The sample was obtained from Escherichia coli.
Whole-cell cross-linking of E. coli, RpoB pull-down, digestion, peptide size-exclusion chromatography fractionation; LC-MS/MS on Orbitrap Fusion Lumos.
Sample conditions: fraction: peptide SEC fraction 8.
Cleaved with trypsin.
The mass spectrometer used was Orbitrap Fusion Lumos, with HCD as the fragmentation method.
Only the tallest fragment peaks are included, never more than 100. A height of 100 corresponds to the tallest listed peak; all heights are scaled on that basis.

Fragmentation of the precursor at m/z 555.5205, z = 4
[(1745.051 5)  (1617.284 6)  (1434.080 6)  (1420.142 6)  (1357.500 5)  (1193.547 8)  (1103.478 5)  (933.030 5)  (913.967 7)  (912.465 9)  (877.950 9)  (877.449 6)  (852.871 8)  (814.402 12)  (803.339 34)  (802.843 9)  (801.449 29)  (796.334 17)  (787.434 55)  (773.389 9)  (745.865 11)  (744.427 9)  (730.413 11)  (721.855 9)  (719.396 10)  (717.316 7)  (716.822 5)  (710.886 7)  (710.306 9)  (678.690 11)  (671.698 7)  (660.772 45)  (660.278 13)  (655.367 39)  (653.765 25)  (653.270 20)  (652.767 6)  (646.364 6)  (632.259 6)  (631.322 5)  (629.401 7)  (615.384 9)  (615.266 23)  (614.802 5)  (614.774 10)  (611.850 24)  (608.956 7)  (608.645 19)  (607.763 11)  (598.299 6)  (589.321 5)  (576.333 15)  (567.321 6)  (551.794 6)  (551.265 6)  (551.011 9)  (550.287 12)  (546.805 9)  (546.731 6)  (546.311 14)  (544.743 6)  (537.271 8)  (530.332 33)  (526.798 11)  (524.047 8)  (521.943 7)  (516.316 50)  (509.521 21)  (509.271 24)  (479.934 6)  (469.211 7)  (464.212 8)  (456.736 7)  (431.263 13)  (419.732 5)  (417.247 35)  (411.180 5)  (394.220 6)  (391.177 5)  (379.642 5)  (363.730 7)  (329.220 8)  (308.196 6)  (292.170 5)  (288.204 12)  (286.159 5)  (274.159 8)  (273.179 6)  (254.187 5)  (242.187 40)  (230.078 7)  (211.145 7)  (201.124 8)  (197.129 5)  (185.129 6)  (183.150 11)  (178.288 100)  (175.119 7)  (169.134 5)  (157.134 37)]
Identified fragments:
* 787.434 = y7+
* 516.316 = y4+
* 417.247 = y3+
* 660.278 = b11++
* 288.204 = y2+
* 730.413 = y6+
* 615.384 = y5+
* 802.843 = b14++
* 175.119 = y1+
* 544.743 = b9++
* 308.196 = y5++
* 551.265 = precursor-NH3++++
* 394.220 = y7++
* 716.822 = b12++
Sequence: LHVHDENNEC(+71.04)GIGDVVEIR
ID confidence: 70%
Lower-ranked matches: other (30%)
Precursor neutral mass: 2218.053 Da